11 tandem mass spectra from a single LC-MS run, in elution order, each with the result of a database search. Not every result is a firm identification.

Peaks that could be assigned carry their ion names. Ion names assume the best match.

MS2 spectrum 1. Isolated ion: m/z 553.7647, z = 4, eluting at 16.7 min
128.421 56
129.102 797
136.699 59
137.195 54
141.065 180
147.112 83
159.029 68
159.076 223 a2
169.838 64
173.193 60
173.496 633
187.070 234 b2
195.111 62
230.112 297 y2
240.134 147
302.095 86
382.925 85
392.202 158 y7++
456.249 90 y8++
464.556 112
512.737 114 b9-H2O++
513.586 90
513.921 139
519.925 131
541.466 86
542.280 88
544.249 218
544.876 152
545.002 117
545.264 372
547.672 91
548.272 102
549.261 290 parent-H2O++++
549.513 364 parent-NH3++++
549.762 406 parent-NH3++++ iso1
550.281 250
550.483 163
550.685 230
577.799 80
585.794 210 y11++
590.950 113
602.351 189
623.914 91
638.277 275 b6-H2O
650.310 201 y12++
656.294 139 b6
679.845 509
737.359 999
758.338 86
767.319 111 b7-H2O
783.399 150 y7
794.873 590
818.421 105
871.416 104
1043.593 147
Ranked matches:
- EGEKPDEKESGDKPEAQKPN (90%)
Calculated mass: 2211.0291 Da
Share of listed intensity explained: 30%
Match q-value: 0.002
Protein's organism: Mus musculus
Termini: one end was not made by the enzyme

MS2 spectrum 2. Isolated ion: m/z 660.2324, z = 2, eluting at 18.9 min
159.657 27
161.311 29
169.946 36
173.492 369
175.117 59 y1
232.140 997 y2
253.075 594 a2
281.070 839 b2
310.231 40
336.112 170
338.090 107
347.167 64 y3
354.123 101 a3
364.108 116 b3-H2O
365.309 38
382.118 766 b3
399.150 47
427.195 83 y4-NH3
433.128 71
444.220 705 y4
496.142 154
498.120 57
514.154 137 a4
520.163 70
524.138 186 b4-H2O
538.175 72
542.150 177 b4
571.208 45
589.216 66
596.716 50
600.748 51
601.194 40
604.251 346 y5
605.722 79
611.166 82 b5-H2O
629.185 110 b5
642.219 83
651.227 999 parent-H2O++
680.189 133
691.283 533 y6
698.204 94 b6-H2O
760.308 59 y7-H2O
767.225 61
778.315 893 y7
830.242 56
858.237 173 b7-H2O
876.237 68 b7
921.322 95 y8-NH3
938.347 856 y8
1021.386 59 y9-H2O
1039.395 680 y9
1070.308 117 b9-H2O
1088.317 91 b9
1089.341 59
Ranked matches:
- C(pyrocam)HTC(cam)SSC(cam)PDGR (75%)

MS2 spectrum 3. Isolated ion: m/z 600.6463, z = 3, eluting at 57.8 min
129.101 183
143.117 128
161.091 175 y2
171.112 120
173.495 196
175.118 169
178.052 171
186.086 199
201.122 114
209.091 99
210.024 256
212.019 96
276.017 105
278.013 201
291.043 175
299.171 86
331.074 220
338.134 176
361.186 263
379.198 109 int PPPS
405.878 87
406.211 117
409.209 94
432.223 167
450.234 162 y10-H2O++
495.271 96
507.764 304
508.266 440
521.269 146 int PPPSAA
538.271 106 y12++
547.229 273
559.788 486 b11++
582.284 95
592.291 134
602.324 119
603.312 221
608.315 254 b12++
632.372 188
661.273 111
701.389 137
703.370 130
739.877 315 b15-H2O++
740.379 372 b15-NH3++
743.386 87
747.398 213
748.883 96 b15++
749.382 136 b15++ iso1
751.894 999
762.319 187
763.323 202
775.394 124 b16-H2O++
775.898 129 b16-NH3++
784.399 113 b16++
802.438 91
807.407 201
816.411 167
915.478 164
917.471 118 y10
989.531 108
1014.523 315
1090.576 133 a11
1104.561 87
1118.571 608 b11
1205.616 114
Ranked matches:
- NRPADVAASHVPPPSAAAA picked at isotope +1 (55%)

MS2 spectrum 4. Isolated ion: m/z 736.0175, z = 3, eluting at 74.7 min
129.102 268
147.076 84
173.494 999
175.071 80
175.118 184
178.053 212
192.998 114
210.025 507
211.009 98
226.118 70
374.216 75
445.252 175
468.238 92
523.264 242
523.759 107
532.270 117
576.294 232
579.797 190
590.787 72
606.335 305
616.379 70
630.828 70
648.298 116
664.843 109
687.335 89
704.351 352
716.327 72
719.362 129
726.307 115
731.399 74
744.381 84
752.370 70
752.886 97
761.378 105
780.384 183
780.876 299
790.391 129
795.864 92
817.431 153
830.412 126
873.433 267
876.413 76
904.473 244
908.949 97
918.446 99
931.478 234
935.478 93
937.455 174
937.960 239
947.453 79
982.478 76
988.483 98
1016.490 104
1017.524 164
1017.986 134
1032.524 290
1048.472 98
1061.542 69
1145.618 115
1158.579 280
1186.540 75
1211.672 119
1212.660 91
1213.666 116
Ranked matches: unknown

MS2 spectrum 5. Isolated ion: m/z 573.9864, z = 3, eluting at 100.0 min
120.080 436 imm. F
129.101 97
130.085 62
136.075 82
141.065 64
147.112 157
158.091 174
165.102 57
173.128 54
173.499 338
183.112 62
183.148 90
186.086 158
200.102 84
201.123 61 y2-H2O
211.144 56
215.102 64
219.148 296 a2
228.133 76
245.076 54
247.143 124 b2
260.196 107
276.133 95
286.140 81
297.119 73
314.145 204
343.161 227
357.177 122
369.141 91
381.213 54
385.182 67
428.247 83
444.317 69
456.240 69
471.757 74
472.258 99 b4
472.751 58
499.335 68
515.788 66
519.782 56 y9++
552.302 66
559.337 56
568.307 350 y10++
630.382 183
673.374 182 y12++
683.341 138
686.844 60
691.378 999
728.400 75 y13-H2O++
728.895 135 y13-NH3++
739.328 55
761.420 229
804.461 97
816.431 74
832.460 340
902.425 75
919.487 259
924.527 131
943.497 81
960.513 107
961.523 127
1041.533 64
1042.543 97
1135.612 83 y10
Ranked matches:
- VFQPLPHENKPLTLS (80%)

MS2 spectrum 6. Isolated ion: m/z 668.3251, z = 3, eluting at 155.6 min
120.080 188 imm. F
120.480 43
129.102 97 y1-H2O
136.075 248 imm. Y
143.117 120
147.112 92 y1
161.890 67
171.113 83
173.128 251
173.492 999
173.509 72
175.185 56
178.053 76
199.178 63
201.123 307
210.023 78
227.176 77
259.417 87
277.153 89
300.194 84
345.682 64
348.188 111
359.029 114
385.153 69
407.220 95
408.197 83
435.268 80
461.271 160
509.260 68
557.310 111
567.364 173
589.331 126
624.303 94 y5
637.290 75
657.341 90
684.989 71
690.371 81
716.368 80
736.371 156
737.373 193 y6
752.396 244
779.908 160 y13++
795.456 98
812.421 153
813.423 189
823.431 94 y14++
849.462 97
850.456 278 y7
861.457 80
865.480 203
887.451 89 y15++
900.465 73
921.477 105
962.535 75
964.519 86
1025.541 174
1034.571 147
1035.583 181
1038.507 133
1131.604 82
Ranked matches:
- N(deam)GGQSPYFIGMLISM(ox)DKK (55%)

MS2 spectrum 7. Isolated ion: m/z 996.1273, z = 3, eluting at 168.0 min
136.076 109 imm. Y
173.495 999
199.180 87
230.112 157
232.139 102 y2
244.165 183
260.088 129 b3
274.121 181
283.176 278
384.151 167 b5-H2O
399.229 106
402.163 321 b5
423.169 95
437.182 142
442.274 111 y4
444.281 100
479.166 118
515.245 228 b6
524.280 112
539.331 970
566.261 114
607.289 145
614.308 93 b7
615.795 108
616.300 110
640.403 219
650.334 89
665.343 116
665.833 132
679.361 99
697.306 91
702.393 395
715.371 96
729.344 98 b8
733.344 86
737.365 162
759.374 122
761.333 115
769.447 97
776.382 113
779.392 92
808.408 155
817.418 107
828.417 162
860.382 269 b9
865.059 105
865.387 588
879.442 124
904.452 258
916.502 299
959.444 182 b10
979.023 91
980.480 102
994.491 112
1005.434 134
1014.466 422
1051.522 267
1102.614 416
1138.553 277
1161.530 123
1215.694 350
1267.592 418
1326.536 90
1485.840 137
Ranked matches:
- SGDAAIVDMVPGKPMC(cam)VESFSDYSPLGR picked at isotope +1 (65%)

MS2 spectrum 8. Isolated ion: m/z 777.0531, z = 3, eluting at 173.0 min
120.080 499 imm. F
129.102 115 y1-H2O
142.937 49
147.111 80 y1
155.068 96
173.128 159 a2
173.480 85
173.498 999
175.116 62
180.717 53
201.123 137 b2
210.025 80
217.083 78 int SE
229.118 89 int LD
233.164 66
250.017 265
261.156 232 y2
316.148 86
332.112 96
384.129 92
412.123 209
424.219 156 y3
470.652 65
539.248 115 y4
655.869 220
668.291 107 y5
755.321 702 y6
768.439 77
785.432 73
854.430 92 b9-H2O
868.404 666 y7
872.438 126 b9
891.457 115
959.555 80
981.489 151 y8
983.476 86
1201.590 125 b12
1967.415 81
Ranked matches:
- LSIGLDN(deam)GTISEFILSEDYNK (90%)
Calculated mass: 2328.1373 Da
Share of listed intensity explained: 54%
Protein's organism: Mus musculus

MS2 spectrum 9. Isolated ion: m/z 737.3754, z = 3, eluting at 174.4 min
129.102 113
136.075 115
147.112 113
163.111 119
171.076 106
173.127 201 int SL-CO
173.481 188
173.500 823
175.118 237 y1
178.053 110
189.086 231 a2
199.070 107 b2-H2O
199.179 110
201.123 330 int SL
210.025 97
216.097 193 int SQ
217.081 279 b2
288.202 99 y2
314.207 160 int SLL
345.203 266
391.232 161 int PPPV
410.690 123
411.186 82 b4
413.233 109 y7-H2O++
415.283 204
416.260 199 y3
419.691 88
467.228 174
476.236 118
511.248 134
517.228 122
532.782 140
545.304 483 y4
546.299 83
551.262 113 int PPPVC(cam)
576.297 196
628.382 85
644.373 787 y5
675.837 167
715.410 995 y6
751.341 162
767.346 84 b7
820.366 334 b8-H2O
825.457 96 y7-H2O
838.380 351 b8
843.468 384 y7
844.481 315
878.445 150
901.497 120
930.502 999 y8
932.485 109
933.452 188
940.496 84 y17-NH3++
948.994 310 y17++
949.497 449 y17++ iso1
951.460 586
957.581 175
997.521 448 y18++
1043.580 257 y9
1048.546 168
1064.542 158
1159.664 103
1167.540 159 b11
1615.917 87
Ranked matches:
- SEPPPVC(cam)AESLLSQAVEQLR (99%)
Calculated mass: 2209.1049 Da
Share of listed intensity explained: 59%
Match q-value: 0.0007
Protein's organism: Mus musculus
Termini: one end was not made by the enzyme

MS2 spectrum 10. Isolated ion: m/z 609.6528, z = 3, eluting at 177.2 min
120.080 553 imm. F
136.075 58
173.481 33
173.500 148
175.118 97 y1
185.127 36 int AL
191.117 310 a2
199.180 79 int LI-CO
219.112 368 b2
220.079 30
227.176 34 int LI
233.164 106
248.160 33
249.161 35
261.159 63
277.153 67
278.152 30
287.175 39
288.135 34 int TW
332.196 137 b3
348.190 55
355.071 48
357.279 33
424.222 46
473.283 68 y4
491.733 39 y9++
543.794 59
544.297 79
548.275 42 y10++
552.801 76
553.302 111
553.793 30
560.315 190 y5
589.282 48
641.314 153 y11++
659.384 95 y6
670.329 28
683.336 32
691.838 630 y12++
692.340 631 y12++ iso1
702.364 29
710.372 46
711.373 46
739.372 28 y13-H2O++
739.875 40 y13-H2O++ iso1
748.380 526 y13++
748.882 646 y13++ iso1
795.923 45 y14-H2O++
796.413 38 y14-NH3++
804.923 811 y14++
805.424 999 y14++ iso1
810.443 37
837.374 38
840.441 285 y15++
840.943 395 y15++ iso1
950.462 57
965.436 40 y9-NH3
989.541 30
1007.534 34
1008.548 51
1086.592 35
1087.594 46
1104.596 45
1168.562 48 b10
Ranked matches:
- FALITWIGEDVSGLQR with a sodium ion in place of a proton (+21.982 Da); the site is not settled (90%)
Protein's organism: Mus musculus

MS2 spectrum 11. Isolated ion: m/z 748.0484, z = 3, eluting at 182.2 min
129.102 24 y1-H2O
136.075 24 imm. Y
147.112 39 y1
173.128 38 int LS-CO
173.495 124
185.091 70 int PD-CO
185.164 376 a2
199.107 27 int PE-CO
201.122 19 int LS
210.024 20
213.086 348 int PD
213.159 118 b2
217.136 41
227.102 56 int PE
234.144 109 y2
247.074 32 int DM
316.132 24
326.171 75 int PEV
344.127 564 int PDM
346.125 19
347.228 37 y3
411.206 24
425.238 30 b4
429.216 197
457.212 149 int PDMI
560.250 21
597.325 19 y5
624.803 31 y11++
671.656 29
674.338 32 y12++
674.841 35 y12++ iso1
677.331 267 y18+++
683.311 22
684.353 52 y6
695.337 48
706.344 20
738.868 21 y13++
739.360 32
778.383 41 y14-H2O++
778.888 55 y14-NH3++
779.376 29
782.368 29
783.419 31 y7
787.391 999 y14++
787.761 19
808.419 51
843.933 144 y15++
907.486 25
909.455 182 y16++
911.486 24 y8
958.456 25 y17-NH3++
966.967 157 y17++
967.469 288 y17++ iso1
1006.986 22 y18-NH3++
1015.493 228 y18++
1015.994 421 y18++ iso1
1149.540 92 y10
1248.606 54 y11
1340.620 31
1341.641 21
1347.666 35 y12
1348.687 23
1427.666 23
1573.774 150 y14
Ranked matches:
- LVPDMIPEVVSEQVSSYLSK + a sodium ion in place of a proton (+21.982 Da) (site open) (90%)
Protein's organism: Mus musculus

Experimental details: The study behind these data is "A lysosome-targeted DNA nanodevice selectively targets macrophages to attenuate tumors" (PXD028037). In terms of species, the sample is from Mus musculus. The protease here was trypsin. The instrument was Orbitrap Fusion Lumos, and the fragmentation method was HCD.